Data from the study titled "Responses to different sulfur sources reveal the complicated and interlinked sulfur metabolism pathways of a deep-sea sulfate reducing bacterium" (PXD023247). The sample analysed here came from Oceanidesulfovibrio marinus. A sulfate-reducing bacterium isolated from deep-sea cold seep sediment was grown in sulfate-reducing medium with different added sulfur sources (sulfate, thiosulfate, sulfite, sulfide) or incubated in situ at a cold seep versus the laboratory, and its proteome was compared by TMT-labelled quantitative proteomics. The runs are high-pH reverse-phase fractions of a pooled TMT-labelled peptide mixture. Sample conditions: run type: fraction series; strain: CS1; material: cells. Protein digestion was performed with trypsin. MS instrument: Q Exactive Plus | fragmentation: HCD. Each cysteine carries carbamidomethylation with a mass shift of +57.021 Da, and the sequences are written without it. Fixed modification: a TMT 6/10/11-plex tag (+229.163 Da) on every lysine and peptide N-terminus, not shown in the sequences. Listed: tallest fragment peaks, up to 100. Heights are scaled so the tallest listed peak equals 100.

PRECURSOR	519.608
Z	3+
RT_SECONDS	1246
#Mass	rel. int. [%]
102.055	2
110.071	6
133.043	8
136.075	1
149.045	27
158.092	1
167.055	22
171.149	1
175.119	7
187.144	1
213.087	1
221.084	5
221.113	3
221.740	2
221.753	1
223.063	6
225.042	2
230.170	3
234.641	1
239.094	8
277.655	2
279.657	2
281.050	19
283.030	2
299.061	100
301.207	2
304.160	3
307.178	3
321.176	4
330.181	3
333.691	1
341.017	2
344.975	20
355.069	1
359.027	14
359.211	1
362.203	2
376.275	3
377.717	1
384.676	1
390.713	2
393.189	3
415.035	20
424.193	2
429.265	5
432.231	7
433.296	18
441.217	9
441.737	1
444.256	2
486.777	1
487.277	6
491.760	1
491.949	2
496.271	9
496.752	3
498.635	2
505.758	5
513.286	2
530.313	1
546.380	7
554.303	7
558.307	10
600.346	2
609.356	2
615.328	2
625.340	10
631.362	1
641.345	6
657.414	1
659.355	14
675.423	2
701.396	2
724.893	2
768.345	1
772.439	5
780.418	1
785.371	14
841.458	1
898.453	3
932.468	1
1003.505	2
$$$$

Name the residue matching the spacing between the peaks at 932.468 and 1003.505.
For a gap of 71.037, the match is alanine (A), with residue mass 71.037.

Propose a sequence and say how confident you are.
AQETLCALHER
ID confidence: confident, 99%

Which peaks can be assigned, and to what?
  175.12 y1 +R
  304.16 y2 +E
  441.22 y3 +H
  221.11 y3(2+)
  554.30 y4 +L
  277.66 y4(2+)
  625.34 y5 +A
  785.37 y6 +C
  393.19 y6(2+)
  898.45 y7 +L
  301.21 b1 +A
  429.27 b2 +Q
  558.31 b3 +E
  659.36 b4 +T
  772.44 b5 +L
  932.47 b6 +C
  1003.51 b7 +A
  158.09 y1-NH3
  424.19 y3-NH3
  768.35 y6-NH3
  384.68 y6-NH3(2+)
  641.35 b4-H2O
  530.31 a3
  631.36 a4
  102.06 immonium E
  110.07 immonium H
  133.04 immonium C(cam)
  230.17 whole tag
Likely interfering peptide: EHIGGGTELGK (3+), giving y1 376.28, y2 433.30, b2 496.27, y3 546.38, b3 609.36, y4 675.42, b6 780.42